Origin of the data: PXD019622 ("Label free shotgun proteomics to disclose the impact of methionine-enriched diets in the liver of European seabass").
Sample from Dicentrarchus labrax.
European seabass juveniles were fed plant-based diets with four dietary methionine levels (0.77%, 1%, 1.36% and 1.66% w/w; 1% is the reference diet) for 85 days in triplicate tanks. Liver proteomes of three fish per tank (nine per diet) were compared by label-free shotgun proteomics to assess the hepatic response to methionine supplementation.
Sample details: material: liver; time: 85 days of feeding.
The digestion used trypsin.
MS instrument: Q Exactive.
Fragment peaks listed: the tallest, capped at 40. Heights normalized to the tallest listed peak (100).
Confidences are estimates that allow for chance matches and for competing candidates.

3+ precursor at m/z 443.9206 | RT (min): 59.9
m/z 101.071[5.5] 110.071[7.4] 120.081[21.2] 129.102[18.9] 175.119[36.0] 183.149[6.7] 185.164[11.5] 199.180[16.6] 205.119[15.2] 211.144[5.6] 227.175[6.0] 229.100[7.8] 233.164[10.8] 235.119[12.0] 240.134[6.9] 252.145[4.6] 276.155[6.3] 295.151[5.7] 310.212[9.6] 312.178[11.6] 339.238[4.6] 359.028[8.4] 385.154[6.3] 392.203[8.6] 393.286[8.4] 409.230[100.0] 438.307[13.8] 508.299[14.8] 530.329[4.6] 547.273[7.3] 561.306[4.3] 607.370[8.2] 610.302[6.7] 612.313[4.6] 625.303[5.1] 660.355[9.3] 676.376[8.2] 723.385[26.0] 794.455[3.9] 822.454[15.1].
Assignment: C(pyrocam)LQKPLVVPHR 70%
Neutral mass: 1328.740 Da
Ion assignments:
y1: 175.119
y2: 312.178
y3: 409.230
y3^2: 205.119
y4: 508.299
y5: 607.370
b3: 385.154
b5: 610.302
b6: 723.385
b7: 822.454
y2-17: 295.151
y3-17: 392.203
a2: 229.100
a7: 794.455
PL-28 internal: 183.149
PL internal: 211.144
PH internal: 235.119
PLV internal: 310.212
KPL internal: 339.238
KPLV internal: 438.307
immonium Q: 101.071
immonium H: 110.071